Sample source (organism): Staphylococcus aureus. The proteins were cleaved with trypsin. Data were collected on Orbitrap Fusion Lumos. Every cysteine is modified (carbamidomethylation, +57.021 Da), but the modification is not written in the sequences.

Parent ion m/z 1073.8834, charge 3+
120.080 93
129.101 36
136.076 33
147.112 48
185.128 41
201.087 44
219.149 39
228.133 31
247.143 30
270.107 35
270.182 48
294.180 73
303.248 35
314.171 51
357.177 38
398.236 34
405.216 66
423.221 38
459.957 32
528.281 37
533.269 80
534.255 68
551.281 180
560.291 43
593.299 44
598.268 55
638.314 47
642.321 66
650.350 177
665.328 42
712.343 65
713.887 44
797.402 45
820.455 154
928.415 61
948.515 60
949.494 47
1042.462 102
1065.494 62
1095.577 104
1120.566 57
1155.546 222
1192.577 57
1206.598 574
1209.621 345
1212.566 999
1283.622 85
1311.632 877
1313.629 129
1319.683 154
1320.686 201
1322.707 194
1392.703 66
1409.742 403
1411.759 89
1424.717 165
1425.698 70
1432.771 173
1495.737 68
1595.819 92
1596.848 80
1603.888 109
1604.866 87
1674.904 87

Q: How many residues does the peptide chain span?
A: It contains 28 residues.

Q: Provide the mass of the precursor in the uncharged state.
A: M = (m/z − 1.00728) × 3 = 3218.628 Da.

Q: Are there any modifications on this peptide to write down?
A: The answer is yes: acetylation on K23.

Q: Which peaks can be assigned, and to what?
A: 1212.57: b11; 1311.63: b12; 1409.74: y11; 1209.62: y9; 1155.55: b10; 1322.71: y10; 551.28: y4; 650.35: y5; 1424.72: b13; 820.46: y6; 1095.58: y8; 1042.46: b9; 120.08: imm(F); 1595.82: y13; 533.27: y4-H2O; 294.18: y2; 534.26: y4-NH3; 1495.74: b14; 1392.70: y11-NH3; 405.22: y3-H2O; 712.34: b6; 928.42: b8; 948.52: y7; 598.27: b11-NH3++; 314.17: int. IAE; 147.11: y1; 270.18: int. K[Acetyl]V; 201.09: int. EA; 185.13: int. IA; 219.15: a2; 423.22: y3; 357.18: int. ENL; 129.10: y1-H2O; 398.24: int. QK[Acetyl]V; 228.13: int. NL; 247.14: b2

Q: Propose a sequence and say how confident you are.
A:
  FVEAQHSENLGVIAESVSLNFQK[Acetyl]VQEFK | 90%

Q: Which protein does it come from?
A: Dihydrolipoyl dehydrogenase (pdhD, P0A0E8), residues 65 to 92; the same sequence is also encoded elsewhere (other genes: 2).